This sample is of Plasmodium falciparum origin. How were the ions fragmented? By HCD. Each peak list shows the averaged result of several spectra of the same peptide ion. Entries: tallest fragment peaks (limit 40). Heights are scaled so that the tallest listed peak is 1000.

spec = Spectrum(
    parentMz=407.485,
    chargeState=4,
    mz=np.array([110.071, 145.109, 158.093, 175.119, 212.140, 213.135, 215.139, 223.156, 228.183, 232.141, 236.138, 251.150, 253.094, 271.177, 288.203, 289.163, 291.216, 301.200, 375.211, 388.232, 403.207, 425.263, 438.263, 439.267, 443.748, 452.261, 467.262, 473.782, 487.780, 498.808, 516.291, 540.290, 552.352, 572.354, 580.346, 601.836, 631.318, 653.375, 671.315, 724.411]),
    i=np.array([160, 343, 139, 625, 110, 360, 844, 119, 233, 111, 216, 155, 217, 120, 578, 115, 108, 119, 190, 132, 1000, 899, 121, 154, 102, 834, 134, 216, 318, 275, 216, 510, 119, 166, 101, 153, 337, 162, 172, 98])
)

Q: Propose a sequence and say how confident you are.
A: [+144.1021]-SGNLDK[+144.1021]ALDHLR
Confidence in the match: 99%

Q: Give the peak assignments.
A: H immonium at 110.071, intact tag at 145.109, y1-NH3 at 158.093, y1 at 175.119, y3++ at 213.135, int(HL-CO) at 223.156, b1 at 232.141, int(HL) at 251.150, int(DH) at 253.094, y2-NH3 at 271.177, y2 at 288.203, b2 at 289.163, a3 at 375.211, int(DK[+144.1021]) at 388.232, b3 at 403.207, y3 at 425.263, b6-NH3++ at 443.748, b6++ at 452.261, b7++ at 487.780, y7++ at 498.808, b4 at 516.291, y4 at 540.290, int(LDK[+144.1021]A) at 572.354, b9++ at 601.836, b5 at 631.318, y5 at 653.375, y6 at 724.411

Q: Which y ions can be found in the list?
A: y1, y2, y3, y4, y5, y6 and y7.

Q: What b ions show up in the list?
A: b1, b2, b3, b4, b5, b6, b7 and b9.